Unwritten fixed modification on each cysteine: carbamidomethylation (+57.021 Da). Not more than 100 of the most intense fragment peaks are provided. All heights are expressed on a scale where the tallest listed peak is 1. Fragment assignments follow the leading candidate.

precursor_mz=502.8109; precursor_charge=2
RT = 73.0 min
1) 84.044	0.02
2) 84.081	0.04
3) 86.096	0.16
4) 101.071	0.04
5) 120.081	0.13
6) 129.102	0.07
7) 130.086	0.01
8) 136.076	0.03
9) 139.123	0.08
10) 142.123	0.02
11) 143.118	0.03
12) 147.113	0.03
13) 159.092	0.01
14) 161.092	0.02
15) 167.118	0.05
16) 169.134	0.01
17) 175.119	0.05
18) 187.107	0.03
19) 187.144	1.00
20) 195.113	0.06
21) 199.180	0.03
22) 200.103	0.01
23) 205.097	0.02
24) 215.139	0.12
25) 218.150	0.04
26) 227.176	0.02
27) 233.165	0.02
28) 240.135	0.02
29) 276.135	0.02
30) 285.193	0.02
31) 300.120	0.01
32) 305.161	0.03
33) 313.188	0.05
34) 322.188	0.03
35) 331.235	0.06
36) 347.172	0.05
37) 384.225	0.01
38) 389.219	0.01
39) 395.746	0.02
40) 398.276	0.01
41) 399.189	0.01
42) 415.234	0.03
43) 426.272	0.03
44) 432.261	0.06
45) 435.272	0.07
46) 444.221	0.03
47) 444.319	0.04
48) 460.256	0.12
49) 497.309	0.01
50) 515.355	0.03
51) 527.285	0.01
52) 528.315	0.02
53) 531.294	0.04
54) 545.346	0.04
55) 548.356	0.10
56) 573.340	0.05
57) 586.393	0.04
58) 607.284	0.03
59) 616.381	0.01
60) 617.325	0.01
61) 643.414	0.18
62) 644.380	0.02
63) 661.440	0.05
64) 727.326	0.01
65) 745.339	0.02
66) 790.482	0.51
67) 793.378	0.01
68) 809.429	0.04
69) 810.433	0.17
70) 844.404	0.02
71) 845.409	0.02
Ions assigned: 147.113 is y1 | 218.150 is y2 | 331.235 is y3 | 444.319 is y4 | 515.355 is y5 | 586.393 is y6 | 643.414 is y7 | 790.482 is y8 | 395.746 is y8++ | 215.139 is b2 | 129.102 is y1-H2O | 130.086 is y1-NH3 | 187.144 is a2 | 199.180 is int(LI-CO) | 200.103 is int(GAA) | 205.097 is int(FG) | 227.176 is int(LI) | 276.135 is int(FGA) | 313.188 is int(GAAL) | 347.172 is int(FGAA) | 389.219 is int(IFGA) | 84.081 is imm K-NH3 | 86.096 is imm L/I | 120.081 is imm F
Assignment: TIFGAALIAK [firm, 99%]
PTMs: none
Theoretical neutral mass: 1003.6066 Da
Error: +0.6 ppm
Matched intensity: 62%
Cleavages seen: 8 of 9
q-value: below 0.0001
Precursor neutral mass: 1003.607 Da
Residues whose order the peaks leave open: T1-I2
Further peaks fit a co-eluting peptide: TSEKPDSVILIFR/3 at m/z 502.28, with 175.119 is y1 | 322.188 is y2 | 435.272 is y3 | 548.356 is y4 | 661.440 is y5 | 745.339 is b7 | 844.404 is b8

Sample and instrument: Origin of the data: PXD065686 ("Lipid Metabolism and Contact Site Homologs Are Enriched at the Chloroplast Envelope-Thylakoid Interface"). The sample comes from Lathyrus oleraceus. Sample details: material: chloroplast membrane fraction; extract: sucrose gradient membrane fraction, in-gel tryptic digest. Digestion: trypsin. These spectra were measured on Orbitrap Eclipse.